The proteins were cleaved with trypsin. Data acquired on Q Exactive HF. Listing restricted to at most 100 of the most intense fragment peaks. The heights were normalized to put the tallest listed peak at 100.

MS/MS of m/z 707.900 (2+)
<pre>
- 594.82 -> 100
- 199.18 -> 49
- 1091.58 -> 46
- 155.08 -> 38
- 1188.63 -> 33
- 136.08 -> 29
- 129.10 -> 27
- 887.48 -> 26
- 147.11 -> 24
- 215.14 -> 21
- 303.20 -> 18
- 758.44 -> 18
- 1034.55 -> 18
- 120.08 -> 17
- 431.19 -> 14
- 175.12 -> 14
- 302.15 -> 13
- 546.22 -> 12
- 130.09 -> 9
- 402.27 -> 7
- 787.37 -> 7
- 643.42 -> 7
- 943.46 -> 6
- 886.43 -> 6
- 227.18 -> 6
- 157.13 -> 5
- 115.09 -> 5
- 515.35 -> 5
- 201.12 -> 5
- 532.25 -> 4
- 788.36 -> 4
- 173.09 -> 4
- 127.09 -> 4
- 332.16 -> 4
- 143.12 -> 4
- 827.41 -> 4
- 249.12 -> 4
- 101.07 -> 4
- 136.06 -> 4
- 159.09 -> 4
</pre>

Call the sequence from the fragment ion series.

Precursor m/z 707.900, charge 2+, neutral mass 1413.785 Da.

In the y series, reading runs from the C-terminus and begins at water plus a proton (19.018):
y1 147.11: +128.09 = K
y(n) 303.20: +156.09 = maybe R, or G + V; order not shown
y(n) 402.27: +99.07 = V
y(n) 515.35: +113.08 = L/I
y(n) 643.42: +128.07 = Q
y(n) 758.44: +115.02 = D
y(n) 887.48: +129.04 = E
y(n) 1034.55: +147.07 = F
y(n) 1091.58: +57.03 = G
y(n) 1188.63: +97.05 = P
MH+ - last y ion: 226.16 = perhaps L/I + L/I

So far the sequence reads [226.16]PGFEDQLV[156.09]K, with masses in place of the unread parts. L is written for L/I.

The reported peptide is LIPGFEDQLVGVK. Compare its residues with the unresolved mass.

Gap 226.16 -> LI (226.168)
Gap 156.09 -> GV (156.090)
Peptide mass: 1413.787 Da (calculated).

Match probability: 99%
Identified fragments: y11^2+ 594.82, a2 199.18, y10 1091.58, internal-PG 155.08, y11 1188.63, y1-18 129.10, y8 887.48, y1 147.11, y3 303.20, y7 758.44, y9 1034.55, imm F 120.08, internal-PGFE 431.19, internal-PGF 302.15, internal-PGFED 546.22, y1-17 130.09, y4 402.27, y6 643.42, b2 227.18, y5 515.35, internal-PG-28 127.09, imm Q 101.07